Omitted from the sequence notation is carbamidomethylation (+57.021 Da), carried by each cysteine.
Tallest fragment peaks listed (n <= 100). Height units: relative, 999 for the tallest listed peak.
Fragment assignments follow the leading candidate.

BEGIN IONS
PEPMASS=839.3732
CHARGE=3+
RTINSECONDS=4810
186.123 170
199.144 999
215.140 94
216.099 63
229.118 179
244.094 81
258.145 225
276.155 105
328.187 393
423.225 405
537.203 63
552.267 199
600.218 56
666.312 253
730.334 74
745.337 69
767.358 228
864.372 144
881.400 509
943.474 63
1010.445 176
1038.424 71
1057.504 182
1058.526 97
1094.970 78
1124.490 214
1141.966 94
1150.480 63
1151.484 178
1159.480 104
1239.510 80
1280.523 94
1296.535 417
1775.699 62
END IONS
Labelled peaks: y_2+ (276.16), y_3+ (423.23), y_4+ (552.27), y_5+ (666.31), y_6+ (767.36), y_7+ (881.40), y_8+ (1010.45), y_9+ (1124.49), y_10+ (1239.51), y_11+ (1296.54), y_15+ (1775.70), y_18++ (1038.42), y_19++ (1094.97), y_20++ (1159.48), b_2+ (199.14), b_3+ (328.19), b_9+ (943.47), y_2-H2O+ (258.15), y_7-NH3+ (864.37), y_20-H2O++ (1150.48), GK internal (186.12), NT internal (216.10), VE internal (229.12), NE internal (244.09)
Ranked matches:
  VVEIGKDSDNYGDNENTNEFEK (confidence 0.99)
Chemical formula: C105H158N28O44 | Share of listed intensity explained: 84% | Protein match: TEStin (Human testis-derived transcript) homolog (tes-1, Q17525) | Position in protein: 235-256 | Taxon: Caenorhabditis elegans

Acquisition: Biological source: Caenorhabditis elegans. The study asks how C. elegans encodes a learned salt concentration, and seeks neuronal targets of the kinase PKC-1. Neuron-specific proteins were biotinylated by pan-neuronal TurboID and enriched with streptavidin. Total and phosphopeptide profiles were then compared between pkc-1 loss-of-function mutants and worms expressing gain-of-function pkc-1 pan-neuronally, in triplicate. Recorded for this sample: material: whole animals, neuronal proteins labelled by TurboID; genotype: pan-neuronal pkc-1(A160E) gain of function; pan-neuronal TurboID; time: young adult; extract: streptavidin-enriched proteins, total peptides. The peptides come from proteins digested with trypsin. Spectra from Q Exactive HF, fragmentation method HCD.